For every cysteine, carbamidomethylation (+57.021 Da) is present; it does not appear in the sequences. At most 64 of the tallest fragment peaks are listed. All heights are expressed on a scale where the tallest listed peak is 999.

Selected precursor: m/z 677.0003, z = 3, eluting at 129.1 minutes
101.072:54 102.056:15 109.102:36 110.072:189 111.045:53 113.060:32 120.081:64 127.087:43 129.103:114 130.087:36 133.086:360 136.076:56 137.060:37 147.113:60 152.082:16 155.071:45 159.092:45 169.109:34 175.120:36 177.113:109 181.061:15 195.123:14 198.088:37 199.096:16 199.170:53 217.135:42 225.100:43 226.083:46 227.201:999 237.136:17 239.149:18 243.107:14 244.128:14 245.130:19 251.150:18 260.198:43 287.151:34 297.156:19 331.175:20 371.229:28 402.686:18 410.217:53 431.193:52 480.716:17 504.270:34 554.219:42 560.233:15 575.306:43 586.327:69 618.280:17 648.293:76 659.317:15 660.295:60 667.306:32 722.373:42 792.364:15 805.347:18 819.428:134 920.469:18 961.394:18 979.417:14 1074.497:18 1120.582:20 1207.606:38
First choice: QNVDDLHSSLTPFADELK, probability 99%
Precursor error: -0.5 ppm; Explained intensity: 34%; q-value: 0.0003; Protein: Apolipoprotein A-IV (APOA4, E2RE76); Position in protein: 164-181; Observed mass: 2027.979 Da
What each peak is:
110.072	imm(H)
819.428	y7
129.103	y1-H2O
120.081	imm(F)
147.113	y1
101.072	a1
410.217	y7++
431.193	PFAD internal
226.083	b2-NH3
225.100	b2-H2O
575.306	y5
260.198	y2
722.373	y6
554.219	b5-H2O
1207.606	y11
130.087	y1-NH3
504.270	y4
667.306	b6-H2O
371.229	y3-H2O
1120.582	y10
402.686	b7-H2O++
805.347	b7-NH3
920.469	y8
560.233	PFADE internal
102.056	imm(E)
243.107	b2
244.128	y4-NH3++
195.123	y3++
979.417	b9-NH3

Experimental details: The sample was taken from Canis lupus familiaris. Experimental condition: material: serum; extract: SCX elution 100 mM NH4HCO3. Protease for the digest: trypsin. Measured on Q Exactive.